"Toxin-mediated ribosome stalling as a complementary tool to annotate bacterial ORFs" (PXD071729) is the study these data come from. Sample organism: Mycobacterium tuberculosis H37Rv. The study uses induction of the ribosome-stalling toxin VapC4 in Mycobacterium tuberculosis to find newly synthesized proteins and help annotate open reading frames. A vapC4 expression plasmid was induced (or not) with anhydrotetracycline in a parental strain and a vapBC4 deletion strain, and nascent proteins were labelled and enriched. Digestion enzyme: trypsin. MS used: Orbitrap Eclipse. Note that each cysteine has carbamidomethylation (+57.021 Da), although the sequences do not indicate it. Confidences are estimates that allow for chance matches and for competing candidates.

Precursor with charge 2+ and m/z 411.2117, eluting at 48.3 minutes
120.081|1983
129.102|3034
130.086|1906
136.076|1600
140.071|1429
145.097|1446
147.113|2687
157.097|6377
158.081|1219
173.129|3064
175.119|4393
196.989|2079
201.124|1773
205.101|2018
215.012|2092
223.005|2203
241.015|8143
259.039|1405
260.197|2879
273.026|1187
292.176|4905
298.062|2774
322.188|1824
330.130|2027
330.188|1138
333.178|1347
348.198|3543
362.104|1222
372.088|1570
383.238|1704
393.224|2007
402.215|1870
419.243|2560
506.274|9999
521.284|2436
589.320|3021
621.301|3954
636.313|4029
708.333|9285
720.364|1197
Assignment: LSDSPFR
How sure: 0.99
Next best: none in contention
Monoisotopic mass: 820.4079 Da
Precursor mass error: +1.1 ppm
Intensity explained: 35%
Cleavages seen: 6 of 6
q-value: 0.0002
Source protein: Phosphate import ATP-binding protein PstB 2 (pstB2, P9WQK9)
Location: 157-163
Protein's organism: Mycobacterium tuberculosis
Neutral mass: 820.409 Da
Peak assignments: y4 (506.27), y6 (708.33), y1 (175.12), y5 (621.30), a2 (173.13), y3 (419.24), imm(F) (120.08), y3-NH3 (402.22), y2 (322.19), b2 (201.12)